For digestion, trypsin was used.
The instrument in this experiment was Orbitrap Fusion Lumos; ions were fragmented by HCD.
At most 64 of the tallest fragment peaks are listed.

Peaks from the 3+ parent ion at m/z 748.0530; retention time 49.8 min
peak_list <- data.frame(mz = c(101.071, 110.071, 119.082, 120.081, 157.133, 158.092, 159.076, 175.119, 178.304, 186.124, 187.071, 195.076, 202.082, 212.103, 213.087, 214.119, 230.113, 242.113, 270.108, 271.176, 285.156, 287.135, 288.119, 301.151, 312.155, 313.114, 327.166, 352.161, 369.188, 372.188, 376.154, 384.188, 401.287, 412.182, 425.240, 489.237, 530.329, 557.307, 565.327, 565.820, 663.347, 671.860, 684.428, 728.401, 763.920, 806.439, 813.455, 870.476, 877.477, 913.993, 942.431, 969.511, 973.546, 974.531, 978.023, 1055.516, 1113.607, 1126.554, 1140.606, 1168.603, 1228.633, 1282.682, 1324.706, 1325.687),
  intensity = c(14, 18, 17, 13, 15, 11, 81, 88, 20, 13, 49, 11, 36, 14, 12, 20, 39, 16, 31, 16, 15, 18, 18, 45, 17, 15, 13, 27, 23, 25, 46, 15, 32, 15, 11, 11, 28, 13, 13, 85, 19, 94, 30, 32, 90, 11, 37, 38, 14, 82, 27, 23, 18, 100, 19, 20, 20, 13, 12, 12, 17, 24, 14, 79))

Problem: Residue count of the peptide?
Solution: Its length is 20 residues.

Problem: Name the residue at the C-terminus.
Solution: Arginine, symbol R.

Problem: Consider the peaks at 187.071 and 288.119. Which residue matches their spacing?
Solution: The gap comes to 101.048. The residue that fits is threonine (T), residue mass 101.048.

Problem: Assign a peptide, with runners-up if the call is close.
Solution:
1) DATQSNVAIPDRPAFQ[Deamidated]ELIR [98%]

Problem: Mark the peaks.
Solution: {"imm Q": 101.071, "imm F": 120.081, "y(1)-NH3": 158.092, "a(2)": 159.076, "y(1)": 175.119, "int(NV-CO)": 186.124, "b(2)": 187.071, "int(SN)": 202.082, "int(TQ-H2O)": 212.103, "int(PD)": 213.087, "int(NV)": 214.119, "int(TQ)": 230.113, "b(3)-H2O": 270.108, "y(2)-NH3": 271.176, "int(NVA)": 285.156, "b(3)": 288.119, "int(ATQ)": 301.151, "int(PDR)": 369.188, "int(SNVA)": 372.188, "y(3)": 401.287, "y(4)": 530.329, "y(9)-NH3++": 557.307, "y(9)++": 565.820, "y(11)-NH3++": 663.347, "y(11)++": 671.860, "y(12)++": 728.401, "y(13)++": 763.920, "y(6)": 806.439, "y(14)++": 813.455, "y(15)++": 870.476, "y(7)": 877.477, "y(16)++": 913.993, "y(17)-NH3++": 969.511, "y(8)": 974.531, "y(17)++": 978.023, "y(9)-NH3": 1113.607, "y(10)-NH3": 1228.633, "y(11)-H2O": 1324.706, "y(11)-NH3": 1325.687}